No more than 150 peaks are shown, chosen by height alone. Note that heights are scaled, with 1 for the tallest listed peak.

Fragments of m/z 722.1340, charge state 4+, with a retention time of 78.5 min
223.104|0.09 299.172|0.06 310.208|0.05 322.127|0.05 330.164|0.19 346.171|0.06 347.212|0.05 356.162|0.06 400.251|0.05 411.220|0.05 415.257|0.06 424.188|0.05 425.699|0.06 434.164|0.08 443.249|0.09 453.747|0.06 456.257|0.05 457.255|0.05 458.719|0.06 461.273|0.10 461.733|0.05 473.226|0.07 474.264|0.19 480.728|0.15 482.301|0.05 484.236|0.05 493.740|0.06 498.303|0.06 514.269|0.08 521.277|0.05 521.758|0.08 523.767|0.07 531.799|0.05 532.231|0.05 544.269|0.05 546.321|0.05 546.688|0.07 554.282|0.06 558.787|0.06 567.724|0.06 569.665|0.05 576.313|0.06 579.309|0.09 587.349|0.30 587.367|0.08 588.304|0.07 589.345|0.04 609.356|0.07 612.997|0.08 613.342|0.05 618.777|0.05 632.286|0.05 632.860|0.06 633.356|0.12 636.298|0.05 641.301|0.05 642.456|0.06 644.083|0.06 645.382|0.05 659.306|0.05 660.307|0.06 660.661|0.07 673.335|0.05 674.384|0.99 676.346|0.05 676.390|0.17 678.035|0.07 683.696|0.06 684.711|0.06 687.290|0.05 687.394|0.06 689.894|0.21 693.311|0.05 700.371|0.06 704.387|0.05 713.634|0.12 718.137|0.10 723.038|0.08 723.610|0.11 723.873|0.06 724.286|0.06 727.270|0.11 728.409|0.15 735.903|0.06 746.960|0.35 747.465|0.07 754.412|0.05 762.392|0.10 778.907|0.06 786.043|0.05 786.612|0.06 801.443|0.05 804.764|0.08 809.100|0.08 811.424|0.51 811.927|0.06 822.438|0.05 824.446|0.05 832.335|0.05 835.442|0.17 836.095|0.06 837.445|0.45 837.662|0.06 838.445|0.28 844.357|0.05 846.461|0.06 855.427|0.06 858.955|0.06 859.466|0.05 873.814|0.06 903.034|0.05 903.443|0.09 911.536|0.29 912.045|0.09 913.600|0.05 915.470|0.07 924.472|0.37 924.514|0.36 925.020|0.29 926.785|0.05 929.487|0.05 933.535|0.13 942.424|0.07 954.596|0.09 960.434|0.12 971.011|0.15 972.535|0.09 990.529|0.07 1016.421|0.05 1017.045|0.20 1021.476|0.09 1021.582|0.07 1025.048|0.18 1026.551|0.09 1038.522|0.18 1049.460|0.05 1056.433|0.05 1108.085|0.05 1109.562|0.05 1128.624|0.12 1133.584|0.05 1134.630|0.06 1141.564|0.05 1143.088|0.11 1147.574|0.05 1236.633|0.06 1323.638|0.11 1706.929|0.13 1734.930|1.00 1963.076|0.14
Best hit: SLEITDKQLVHIEDLINSYSIQAQK, probability 0.99
Formula: C127H209N33O43
Calculated mass: 2884.5182 Da
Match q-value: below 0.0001
Observed mass: 2884.507 Da
Residues whose order the peaks leave open: S1-E3, T5-K7, V10-H11, I12-D14, Q22-K25
Fragment ions:
b3	330.164
a4	415.257
b4	443.249
y4-H2O	456.257
y4	474.264
y10++	576.313
y5	587.349
b11++	632.860
b6-H2O	641.301
y6	674.384
b18+++	683.696
y18+++	700.371
b21+++	804.764
b14++	811.424
b14++ isotope	811.927
y7	837.445
y7 isotope	838.445
b15-H2O++	858.955
b8	915.470
y8	924.472
b16++	924.514
b16++ isotope	925.020
y16++	929.487
b17-H2O++	972.535
y9-NH3	1021.476
b18++	1025.048
y9	1038.522
y10-H2O	1133.584
b20-NH3++	1141.564
a15	1706.929
b15	1734.930

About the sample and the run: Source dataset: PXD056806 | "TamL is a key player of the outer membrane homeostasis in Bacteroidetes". Sampled organism(s): Flavobacterium johnsoniae. The digestion used trypsin. The spectra were recorded on timsTOF Pro.